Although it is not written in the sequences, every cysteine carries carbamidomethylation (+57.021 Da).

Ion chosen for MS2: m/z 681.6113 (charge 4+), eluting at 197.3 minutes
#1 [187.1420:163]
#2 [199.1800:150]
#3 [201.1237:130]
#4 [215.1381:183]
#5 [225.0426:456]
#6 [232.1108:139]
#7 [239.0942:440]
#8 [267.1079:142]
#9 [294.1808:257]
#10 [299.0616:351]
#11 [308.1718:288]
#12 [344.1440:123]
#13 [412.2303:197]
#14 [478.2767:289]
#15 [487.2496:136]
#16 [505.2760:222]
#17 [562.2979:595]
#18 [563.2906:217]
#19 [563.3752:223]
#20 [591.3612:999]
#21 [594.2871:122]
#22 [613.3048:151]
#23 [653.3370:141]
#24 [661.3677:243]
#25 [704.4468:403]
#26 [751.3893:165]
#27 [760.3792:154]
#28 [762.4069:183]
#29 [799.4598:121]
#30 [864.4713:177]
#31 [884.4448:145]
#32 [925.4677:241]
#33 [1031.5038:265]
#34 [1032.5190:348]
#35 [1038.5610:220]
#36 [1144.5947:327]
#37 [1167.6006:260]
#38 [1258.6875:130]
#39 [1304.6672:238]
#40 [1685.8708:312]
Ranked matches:
1) LGHLGLICVEDLVHEIYTVGPNFK (confident, 99%)
Mods: only the fixed ones; Chemical formula: C125H195N31O35S; Calculated mass: 2722.4153 Da; Matched intensity: 54%; Cleavages seen: 15 of 23; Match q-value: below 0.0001; Observed mass: 2722.416 Da
Peaks accounted for:
| m/z | ion |
|---|---|
| 294.1808 | y2 |
| 505.2760 | y4 |
| 562.2979 | y5 |
| 661.3677 | y6 |
| 762.4069 | y7 |
| 925.4677 | y8 |
| 1038.5610 | y9 |
| 1167.6006 | y10 |
| 1304.6672 | y11 |
| 653.3370 | y23++++ |
| 308.1718 | b3 |
| 478.2767 | b5 |
| 591.3612 | b6 |
| 704.4468 | b7 |
| 864.4713 | b8 |
| 1685.8708 | b15 |
| 201.1237 | int. TV |
| 267.1079 | int. HE |
| 344.1440 | int. VED |

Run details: The sample material stems from Schistosoma mansoni. Peptides were produced with trypsin as the protease.